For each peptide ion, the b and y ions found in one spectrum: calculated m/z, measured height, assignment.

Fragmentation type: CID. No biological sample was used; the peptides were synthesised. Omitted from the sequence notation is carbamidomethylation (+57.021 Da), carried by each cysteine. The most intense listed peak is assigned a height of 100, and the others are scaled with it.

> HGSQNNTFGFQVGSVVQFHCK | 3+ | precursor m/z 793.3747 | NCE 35
1061.520 <100> (y9) | 780.863 <59> (b15^2) | 818.398 <54> (y6) | 719.329 <49> (y5) | 943.402 <42> (b9) | 1160.588 <42> (y10) | 739.312 <40> (b7) | 659.302 <37> (b12^2)
591.271 <37> (y4) | 1092.518 <35> (y19^2) | 886.380 <29> (b8) | 1090.470 <29> (b10) | 718.361 <28> (y12^2) | 1036.490 <27> (b19^2) | 1218.529 <24> (b11) | 731.329 <23> (b14^2)
1004.498 <21> (y8) | 917.466 <20> (y7) | 531.263 <18> (y9^2) | 444.202 <18> (y3) | 638.264 <18> (b6) | 1116.506 <17> (b20^2) | 687.813 <17> (b13^2) | 609.768 <16> (b11^2)
967.961 <16> (b18^2) | 984.973 <16> (y17^2) | 1317.597 <16> (b12) | 1121.029 <16> (y20^2) | 580.798 <15> (y10^2) | 927.951 <15> (y16^2) | 545.739 <13> (b10^2) | 524.221 <12> (b5)
472.204 <11> (b9^2) | 894.427 <11> (b17^2) | 1288.647 <10> (y11) | 307.143 <9> (y2) | 870.930 <9> (y15^2) | 830.397 <8> (b16^2) | 410.178 <8> (b4) | 1049.002 <7> (y18^2)
459.237 <7> (y7^2) | 1492.737 <7> (y13) | 370.160 <4> (b7^2) | 1374.619 <4> (b13) | 360.168 <4> (y5^2) | 282.120 <4> (b3) | 409.703 <3> (y6^2) | 1461.651 <3> (b14)
296.139 <3> (y4^2) | 1560.719 <2> (b15) | 1787.846 <1> (b17) | 1934.914 <1> (b18) | 1659.787 <1> (b16) | 1435.715 <1> (y12) | 1740.853 <1> (y15)

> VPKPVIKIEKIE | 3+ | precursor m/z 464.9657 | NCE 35
647.411 <100> (y11^2) | 534.837 <62> (y9^2) | 598.884 <41> (y10^2) | 631.366 <25> (y5) | 623.418 <18> (b11^2) | 634.429 <16> (b6) | 438.307 <14> (b8^2) | 389.239 <14> (y3)
518.282 <13> (y4) | 566.876 <13> (b10^2) | 380.234 <12> (y6^2) | 316.187 <10> (y5^2) | 1068.666 <9> (y9) | 197.128 <8> (b2) | 381.765 <7> (b7^2) | 148.060 <6> (y1)
261.145 <5> (y2) | 261.176 <5> (b5^2) | 759.461 <5> (y6) | 762.524 <4> (b7) | 325.223 <4> (b3) | 436.776 <3> (y7^2) | 521.345 <3> (b5) | 422.276 <3> (b4)
502.829 <2> (b9^2) | 317.718 <2> (b6^2) | 872.545 <1> (y7) | 486.310 <1> (y8^2) | 1004.650 <1> (b9) | 971.614 <1> (y8) | 195.123 <1> (y3^2) | 875.608 <1> (b8)

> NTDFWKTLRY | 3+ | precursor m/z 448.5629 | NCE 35
564.795 <100> (y8^2) | 507.282 <51> (y7^2) | 552.314 <41> (y4) | 615.319 <38> (y9^2) | 276.661 <17> (y4^2) | 216.098 <13> (b2) | 451.266 <12> (y3) | 433.748 <11> (y6^2)
340.708 <10> (y5^2) | 664.273 <7> (b5) | 338.182 <7> (y2) | 581.804 <3> (b9^2) | 680.409 <3> (y5) | 182.081 <3> (y1) | 396.687 <2> (b6^2) | 331.125 <1> (b3)
478.193 <1> (b4) | 226.137 <1> (y3^2) | 792.367 <1> (b6) | 866.488 <1> (y6) | 893.415 <1> (b7) | 1128.584 <1> (y8) | 447.211 <1> (b7^2)

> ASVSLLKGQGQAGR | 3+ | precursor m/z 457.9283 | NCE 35
557.820 <100> (y11^2) | 607.354 <24> (y12^2) | 514.304 <20> (y10^2) | 673.338 <14> (y7) | 401.220 <13> (y8^2) | 488.258 <5> (y5) | 345.177 <4> (b4) | 337.172 <4> (y7^2)
442.764 <4> (b9^2) | 650.870 <4> (y13^2) | 159.076 <3> (b2) | 571.345 <3> (b6) | 303.178 <3> (y3) | 431.236 <3> (y4) | 258.145 <2> (b3) | 535.304 <2> (b11^2)
699.440 <1> (b7) | 232.140 <1> (y2) | 350.224 <1> (b7^2) | 616.316 <1> (y6) | 599.333 <1> (b13^2) | 244.632 <1> (y5^2) | 308.662 <1> (y6^2) | 471.274 <1> (b10^2)
756.461 <1> (b8) | 216.122 <1> (y4^2) | 457.762 <1> (y9^2) | 884.520 <1> (b9) | 175.119 <1> (y1) | 941.541 <1> (b10) | 378.734 <1> (b8^2) | 801.433 <1> (y8)
152.092 <1> (y3^2) | 1069.600 <1> (b11)

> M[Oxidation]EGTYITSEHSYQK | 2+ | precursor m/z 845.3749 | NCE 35
979.448 <100> (y8) | 1092.532 <61> (y9) | 707.336 <40> (y12^2) | 878.400 <39> (y7) | 1255.595 <32> (y10) | 791.368 <25> (y6) | 662.326 <21> (y5) | 525.267 <20> (y4)
772.322 <16> (b13^2) | 1413.664 <13> (y12) | 1165.483 <13> (b10) | 711.302 <12> (b6) | 1543.637 <11> (b13) | 438.235 <8> (y3) | 598.218 <8> (b5) | 1415.578 <7> (b12)
1252.515 <6> (b11) | 435.154 <6> (b4) | 1356.643 <6> (y11) | 708.293 <6> (b12^2) | 628.301 <6> (y10^2) | 678.825 <5> (y11^2) | 771.857 <4> (y13^2) | 277.085 <4> (b2)
1028.424 <4> (b9) | 334.107 <3> (b3) | 275.171 <3> (y2) | 546.770 <3> (y9^2) | 626.761 <3> (b11^2) | 899.382 <2> (b8) | 490.228 <2> (y8^2) | 583.245 <1> (b10^2)

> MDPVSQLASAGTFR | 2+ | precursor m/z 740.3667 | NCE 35
617.333 <100> (y12^2) | 638.326 <29> (y6) | 709.363 <28> (y7) | 480.257 <25> (y4) | 842.408 <24> (b8) | 771.371 <20> (b7) | 1037.537 <20> (y10) | 822.447 <16> (y8)
551.294 <12> (y5) | 1000.477 <11> (b10) | 929.440 <8> (b9) | 950.505 <7> (y9) | 658.286 <7> (b6) | 423.235 <6> (y3) | 1057.498 <5> (b11) | 443.196 <5> (b4)
1233.659 <4> (y12) | 530.228 <3> (b5) | 322.187 <3> (y2) | 1158.546 <3> (b12) | 674.846 <2> (y13^2) | 1305.614 <2> (b13) | 344.127 <2> (b3) | 1136.606 <1> (y11)
1348.686 <1> (y13) | 247.075 <1> (b2) | 568.807 <1> (y11^2) | 519.272 <1> (y10^2)

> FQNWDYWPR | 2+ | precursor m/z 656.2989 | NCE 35
1036.464 <100> (y7) | 736.341 <35> (y5) | 272.172 <34> (y2) | 621.314 <30> (y4) | 276.134 <29> (b2) | 922.421 <29> (y6) | 458.251 <29> (y3) | 1040.426 <25> (b7)
576.257 <12> (b4) | 691.283 <12> (b5) | 854.347 <12> (b6) | 582.765 <10> (y8^2) | 390.177 <8> (b3) | 1137.479 <3> (b8) | 518.735 <3> (y7^2) | 1164.522 <2> (y8)
311.161 <1> (y4^2)

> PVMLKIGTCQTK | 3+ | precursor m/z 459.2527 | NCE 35
590.315 <100> (y10^2) | 639.849 <26> (y11^2) | 197.128 <9> (b2) | 524.795 <8> (y9^2) | 441.253 <7> (b4) | 694.319 <7> (y6) | 468.253 <4> (y8^2) | 404.205 <4> (y7^2)
807.403 <4> (y7) | 328.169 <3> (b3) | 615.323 <3> (b11^2) | 341.720 <3> (b6^2) | 569.348 <2> (b5) | 420.754 <2> (b8^2) | 637.297 <1> (y5) | 536.250 <1> (y4)
285.178 <1> (b5^2) | 147.113 <1> (y1) | 248.160 <1> (y2) | 370.230 <1> (b7^2) | 376.219 <1> (y3) | 935.498 <1> (y8) | 500.770 <1> (b9^2) | 319.152 <1> (y5^2)
682.432 <1> (b6) | 739.453 <1> (b7) | 347.663 <1> (y6^2) | 840.501 <1> (b8) | 1000.532 <1> (b9)

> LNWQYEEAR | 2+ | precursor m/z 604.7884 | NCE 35
981.442 <100> (y7) | 667.305 <75> (y5) | 795.363 <49> (y6) | 491.225 <46> (y7^2) | 504.241 <32> (y4) | 548.246 <20> (y8^2) | 228.134 <20> (b2) | 542.272 <17> (b4)
414.214 <16> (b3) | 375.199 <15> (y3) | 705.336 <11> (b5) | 246.156 <10> (y2) | 834.378 <6> (b6) | 963.421 <6> (b7) | 1095.485 <5> (y8) | 1034.458 <4> (b8)
398.185 <2> (y6^2) | 175.119 <1> (y1) | 252.624 <1> (y4^2) | 334.156 <1> (y5^2)

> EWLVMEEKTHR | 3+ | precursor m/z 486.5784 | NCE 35
465.727 <100> (y7^2) | 515.261 <41> (y8^2) | 571.803 <27> (y9^2) | 400.206 <16> (y6^2) | 335.685 <2> (y5^2) | 413.226 <2> (y3) | 271.164 <1> (y4^2) | 642.308 <1> (b10^2)
316.129 <1> (b2) | 175.119 <1> (y1) | 312.178 <1> (y2) | 573.779 <1> (b9^2) | 429.213 <1> (b3) | 664.843 <1> (y10^2) | 659.322 <1> (b5) | 788.365 <1> (b6)
541.320 <1> (y4) | 670.363 <1> (y5) | 528.282 <1> (b4) | 799.406 <1> (y6) | 207.116 <1> (y3^2)

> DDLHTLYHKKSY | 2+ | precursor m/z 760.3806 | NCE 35
645.354 <100> (y10^2) | 626.328 <55> (b10^2) | 702.867 <55> (y11^2) | 1123.553 <35> (b9) | 1039.557 <35> (y8) | 669.844 <26> (b11^2) | 562.280 <25> (b9^2) | 858.399 <24> (b7)
825.425 <24> (y6) | 525.303 <22> (y4) | 588.812 <21> (y9^2) | 995.458 <21> (b8) | 662.362 <20> (y5) | 397.208 <19> (y3) | 938.509 <18> (y7) | 481.204 <16> (b4)
695.336 <15> (b6) | 582.252 <14> (b5) | 1176.616 <5> (y9) | 498.233 <3> (b8^2) | 269.113 <2> (y2) | 520.282 <2> (y8^2) | 1251.648 <2> (b10) | 344.145 <2> (b3)
231.061 <1> (b2) | 348.172 <1> (b6^2) | 413.216 <1> (y6^2) | 1289.700 <1> (y10) | 1338.680 <1> (b11) | 1404.727 <1> (y11)

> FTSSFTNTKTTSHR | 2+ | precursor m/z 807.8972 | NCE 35
601.305 <100> (y5) | 1045.538 <97> (y9) | 683.839 <95> (y12^2) | 944.491 <59> (y8) | 729.400 <52> (y6) | 830.448 <47> (y7) | 640.323 <40> (y11^2) | 734.363 <36> (y13^2)
500.258 <35> (y4) | 1192.607 <26> (y10) | 596.807 <23> (y10^2) | 1440.675 <20> (b13) | 1366.671 <15> (y12) | 399.210 <15> (y3) | 1115.537 <13> (b10) | 1014.489 <9> (b9)
1216.584 <9> (b11) | 1279.639 <9> (y11) | 523.273 <8> (y9^2) | 312.178 <8> (y2) | 886.394 <8> (b8) | 671.304 <6> (b6) | 249.123 <5> (b2) | 570.256 <5> (b5)
1303.616 <4> (b12) | 423.187 <4> (b4) | 720.841 <3> (b13^2) | 472.749 <3> (y8^2) | 558.272 <2> (b10^2) | 652.312 <2> (b12^2) | 336.155 <1> (b3) | 1467.719 <1> (y13)

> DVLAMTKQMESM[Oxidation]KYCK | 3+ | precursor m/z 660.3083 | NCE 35
826.369 <100> (y13^2) | 882.911 <92> (y14^2) | 790.851 <73> (y12^2) | 725.330 <39> (y11^2) | 328.187 <19> (b3) | 617.794 <15> (b11^2) | 759.407 <14> (b7) | 916.906 <13> (b15^2)
598.302 <9> (y4) | 546.730 <9> (y8^2) | 215.103 <9> (b2) | 399.224 <9> (b4) | 745.337 <8> (y5) | 674.807 <7> (y10^2) | 832.369 <7> (y6) | 610.759 <7> (y9^2)
530.264 <6> (b5) | 470.207 <6> (y3) | 961.412 <4> (y7) | 574.278 <4> (b10^2) | 1018.506 <4> (b9) | 836.891 <3> (b14^2) | 887.466 <3> (b8) | 373.172 <3> (y5^2)
481.210 <3> (y7^2) | 307.143 <3> (y2) | 932.445 <3> (y15^2) | 691.312 <2> (b12^2) | 416.688 <2> (y6^2) | 444.236 <2> (b8^2) | 1220.511 <1> (y9) | 1092.452 <1> (y8)
380.207 <1> (b7^2) | 1147.549 <1> (b10) | 1348.606 <1> (y10) | 1381.616 <1> (b12) | 1234.581 <1> (b11)

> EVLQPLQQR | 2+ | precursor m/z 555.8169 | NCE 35
641.373 <100> (y5) | 441.761 <15> (y7^2) | 769.432 <14> (y6) | 470.261 <12> (b4) | 431.236 <6> (y3) | 385.219 <5> (y6^2) | 229.118 <5> (b2) | 303.178 <5> (y2)
342.202 <5> (b3) | 882.516 <5> (y7) | 680.398 <2> (b6) | 321.190 <1> (y5^2) | 808.456 <1> (b7) | 544.320 <1> (y4) | 936.515 <1> (b8) | 175.119 <1> (y1)
491.296 <1> (y8^2) | 567.314 <1> (b5) | 272.664 <1> (y4^2) | 981.584 <1> (y8)